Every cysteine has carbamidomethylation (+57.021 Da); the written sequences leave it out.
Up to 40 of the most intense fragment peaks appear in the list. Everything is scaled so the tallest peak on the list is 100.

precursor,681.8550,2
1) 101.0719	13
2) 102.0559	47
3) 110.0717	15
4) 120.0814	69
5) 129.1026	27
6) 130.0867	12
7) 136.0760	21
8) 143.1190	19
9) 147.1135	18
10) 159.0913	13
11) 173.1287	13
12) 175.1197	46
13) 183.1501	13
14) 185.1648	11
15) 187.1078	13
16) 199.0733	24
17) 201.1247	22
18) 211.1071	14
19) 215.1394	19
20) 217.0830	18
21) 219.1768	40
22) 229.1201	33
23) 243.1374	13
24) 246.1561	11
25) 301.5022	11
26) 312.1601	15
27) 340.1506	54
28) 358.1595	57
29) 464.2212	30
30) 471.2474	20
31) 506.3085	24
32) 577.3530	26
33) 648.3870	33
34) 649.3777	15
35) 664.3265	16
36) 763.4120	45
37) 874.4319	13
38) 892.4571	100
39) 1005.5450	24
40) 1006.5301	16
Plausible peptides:
1) (+27.99)-ISEIEDAAFLAR - strong
Chemical formula: C60H95N15O21
Precursor error: +9.4 ppm
Bond coverage: 9 of 11
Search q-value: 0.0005
Precursor neutral mass: 1361.695 Da
Peaks accounted for: 102.0559 E immonium | 120.0814 F immonium | 175.1197 y1 | 199.0733 int SE-18 | 201.1247 a2 | 211.1071 b2-18 | 215.1394 int EI-28 | 217.0830 int SE | 229.1201 b2 | 243.1374 int EI | 246.1561 y2 | 340.1506 b3-18 | 358.1595 b3 | 471.2474 b4 | 506.3085 y4 | 577.3530 y5 | 648.3870 y6 | 763.4120 y7 | 874.4319 y8-18 | 892.4571 y8 | 1005.5450 y9

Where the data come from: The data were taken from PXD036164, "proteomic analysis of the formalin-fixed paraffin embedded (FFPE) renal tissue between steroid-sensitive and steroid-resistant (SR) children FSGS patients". Taxonomy: Homo sapiens. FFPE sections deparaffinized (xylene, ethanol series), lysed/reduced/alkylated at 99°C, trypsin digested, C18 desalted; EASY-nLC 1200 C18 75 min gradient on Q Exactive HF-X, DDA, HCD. Conditions of this sample: material: kidney biopsy, formalin-fixed paraffin-embedded; clinical group: focal segmental glomerulosclerosis (children). Proteolytic enzyme: trypsin. Method used for fragmentation: HCD.